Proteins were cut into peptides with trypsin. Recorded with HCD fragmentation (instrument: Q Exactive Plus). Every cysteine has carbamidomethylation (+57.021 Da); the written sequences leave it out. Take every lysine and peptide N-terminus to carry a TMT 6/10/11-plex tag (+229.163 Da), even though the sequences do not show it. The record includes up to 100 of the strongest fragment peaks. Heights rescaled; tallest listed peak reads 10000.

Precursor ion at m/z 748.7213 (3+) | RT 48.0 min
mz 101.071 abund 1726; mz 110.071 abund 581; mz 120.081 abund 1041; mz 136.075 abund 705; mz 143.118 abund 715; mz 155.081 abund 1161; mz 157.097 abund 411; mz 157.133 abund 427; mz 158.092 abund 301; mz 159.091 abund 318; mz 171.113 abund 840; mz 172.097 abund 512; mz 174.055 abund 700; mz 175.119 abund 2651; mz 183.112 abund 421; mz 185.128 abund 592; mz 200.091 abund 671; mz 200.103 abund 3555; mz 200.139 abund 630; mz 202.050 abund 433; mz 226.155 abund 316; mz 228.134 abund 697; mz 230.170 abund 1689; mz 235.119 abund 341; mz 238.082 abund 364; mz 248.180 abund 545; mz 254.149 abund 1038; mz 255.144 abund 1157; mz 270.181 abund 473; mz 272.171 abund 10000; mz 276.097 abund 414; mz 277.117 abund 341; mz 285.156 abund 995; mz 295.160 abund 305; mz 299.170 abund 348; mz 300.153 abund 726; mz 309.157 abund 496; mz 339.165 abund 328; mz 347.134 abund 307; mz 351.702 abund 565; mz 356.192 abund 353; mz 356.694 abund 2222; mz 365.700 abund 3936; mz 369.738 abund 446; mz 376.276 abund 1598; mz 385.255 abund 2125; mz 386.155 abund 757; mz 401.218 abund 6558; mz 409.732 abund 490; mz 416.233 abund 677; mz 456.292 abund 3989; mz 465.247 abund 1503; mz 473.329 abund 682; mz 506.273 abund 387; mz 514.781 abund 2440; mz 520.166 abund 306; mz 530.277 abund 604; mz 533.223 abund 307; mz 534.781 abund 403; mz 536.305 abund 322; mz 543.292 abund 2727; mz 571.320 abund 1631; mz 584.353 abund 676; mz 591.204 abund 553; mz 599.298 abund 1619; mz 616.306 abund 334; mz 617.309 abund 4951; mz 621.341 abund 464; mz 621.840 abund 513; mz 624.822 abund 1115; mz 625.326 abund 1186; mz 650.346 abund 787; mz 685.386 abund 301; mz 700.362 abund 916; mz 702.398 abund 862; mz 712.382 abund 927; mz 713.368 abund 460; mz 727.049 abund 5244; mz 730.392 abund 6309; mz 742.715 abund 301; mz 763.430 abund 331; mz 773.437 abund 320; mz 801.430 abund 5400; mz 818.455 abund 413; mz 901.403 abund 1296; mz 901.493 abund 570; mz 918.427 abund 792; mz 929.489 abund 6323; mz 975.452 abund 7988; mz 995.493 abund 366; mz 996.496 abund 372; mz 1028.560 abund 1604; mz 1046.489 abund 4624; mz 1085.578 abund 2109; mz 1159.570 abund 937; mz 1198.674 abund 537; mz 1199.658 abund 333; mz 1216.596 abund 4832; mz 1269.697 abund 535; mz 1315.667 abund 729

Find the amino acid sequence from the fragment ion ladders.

Given a precursor m/z of 748.7213 and a charge of 3+, the neutral mass equals 2243.142 Da.

In the y series, reading runs from the C-terminus and begins at water plus a proton (19.018):
y1 175.119: +156.101 = R
y2 272.171: +97.052 = P
y3 385.255: +113.084 = L/I
y4 456.292: +71.037 = A
y5 571.320: +115.028 = D
y6 700.362: +129.042 = E
y? 918.427: +218.065 = a gap that fits A + M(+15.99), or M + S (order open)
y? 975.452: +57.025 = G
y? 1046.489: +71.037 = A
y? 1159.570: +113.081 = L/I
y? 1216.596: +57.026 = G
y? 1315.667: +99.071 = V
Spacing between the final y ion and MH+: 928.48 = a stretch of undetermined residues

Beginning at a proton (1.007), read the b ions from the N-terminus:
b? 416.233: +415.226 = a gap that fits W, or A + D, or E + G, after taking off the terminal +229.16 (order open)
b? 530.277: +114.044 = N
b? 617.309: +87.032 = S
b? 730.392: +113.083 = L/I
b? 801.430: +71.038 = A
b? 929.489: +128.059 = Q
b? 1028.560: +99.071 = V
b? 1085.578: +57.018 = G
b? 1269.697: +184.119 = a gap that fits A + L/I (order open)

The steps fix [415.226]NSLAQVGLAG[218.065]EDALPR, where a mass stands for residues that they leave open. L = Leu or Ile.

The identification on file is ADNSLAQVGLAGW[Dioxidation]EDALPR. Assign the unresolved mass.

- [TMT6plex]-AD: calculated 415.227, observed 415.226
- W[Dioxidation]: calculated 218.069, observed 218.065
The whole peptide comes to 2243.139 Da, against 2243.142 measured.

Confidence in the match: 0.90
Peaks accounted for:
imm. Q: 101.071
int. GL-CO: 143.118
int. VG: 157.097
int. LA-CO: 157.133
y(1)-NH3+: 158.092
imm. W: 159.091
int. GL: 171.113
y(1)+: 175.119
int. LA: 185.128
int. AQ: 200.103
int. QV-CO: 200.139
int. QV: 228.134
cleaved tag: 230.170
y(2)-NH3+: 255.144
int. VGL: 270.181
y(2)+: 272.171
int. GW[Dioxidation]: 276.097
int. QVG: 285.156
int. AQV: 299.170
int. DAL: 300.153
int. AGW[Dioxidation]: 347.134
int. AQVG: 356.192
y(3)+: 385.255
b(2)+: 416.233
y(4)+: 456.292
int. GW[Dioxidation]ED: 520.166
b(3)+: 530.277
y(5)+: 571.320
b(4)-H2O+: 599.298
b(4)+: 617.309
y(6)+: 700.362
a(5)+: 702.398
b(5)-H2O+: 712.382
b(5)-NH3+: 713.368
b(5)+: 730.392
prec-H2O+++: 742.715
a(6)+: 773.437
b(6)+: 801.430
y(7)-NH3+: 901.403
a(7)+: 901.493
y(7)+: 918.427
b(7)+: 929.489
y(8)+: 975.452
b(8)+: 1028.560
y(9)+: 1046.489
b(9)+: 1085.578
y(10)+: 1159.570
y(11)+: 1216.596
b(11)+: 1269.697
y(12)+: 1315.667